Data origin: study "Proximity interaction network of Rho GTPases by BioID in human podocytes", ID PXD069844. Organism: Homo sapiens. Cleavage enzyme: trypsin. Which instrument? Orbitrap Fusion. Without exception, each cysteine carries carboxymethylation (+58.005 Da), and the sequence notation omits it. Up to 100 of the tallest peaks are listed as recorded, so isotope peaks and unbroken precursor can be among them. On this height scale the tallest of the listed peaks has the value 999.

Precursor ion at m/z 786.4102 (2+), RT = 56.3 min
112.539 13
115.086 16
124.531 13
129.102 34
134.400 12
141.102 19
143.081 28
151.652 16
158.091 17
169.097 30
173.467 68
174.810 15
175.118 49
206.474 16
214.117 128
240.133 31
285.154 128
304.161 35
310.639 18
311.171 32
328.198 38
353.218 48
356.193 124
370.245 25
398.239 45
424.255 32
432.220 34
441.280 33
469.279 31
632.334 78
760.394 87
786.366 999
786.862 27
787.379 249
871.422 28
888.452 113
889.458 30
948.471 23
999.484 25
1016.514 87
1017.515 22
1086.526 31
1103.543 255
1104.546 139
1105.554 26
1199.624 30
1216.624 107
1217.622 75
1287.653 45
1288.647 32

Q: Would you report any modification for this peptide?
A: Negative.

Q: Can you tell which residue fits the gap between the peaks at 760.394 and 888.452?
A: The gap is 128.058, which matches glutamine (Q), residue mass 128.059.

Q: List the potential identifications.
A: AAAAALSQQQSLQER (99%)

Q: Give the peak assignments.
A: 175.118 y1+, 304.161 y2+, 432.220 y3+, 632.334 y5+, 760.394 y6+, 888.452 y7+, 1016.514 y8+, 1103.543 y9+, 1216.624 y10+, 1287.653 y11+, 143.081 b2+, 214.117 b3+, 285.154 b4+, 356.193 b5+, 469.279 b6+, 158.091 y1-NH3+, 871.422 y7-NH3+, 999.484 y8-NH3+, 1086.526 y9-NH3+, 115.086 a2+, 328.198 a5+, 441.280 a6+, 889.458 y7+ iso1, 1017.515 y8+ iso1, 1104.546 y9+ iso1, 1105.554 y9+ iso2, 1217.622 y10+ iso1, 1288.647 y11+ iso1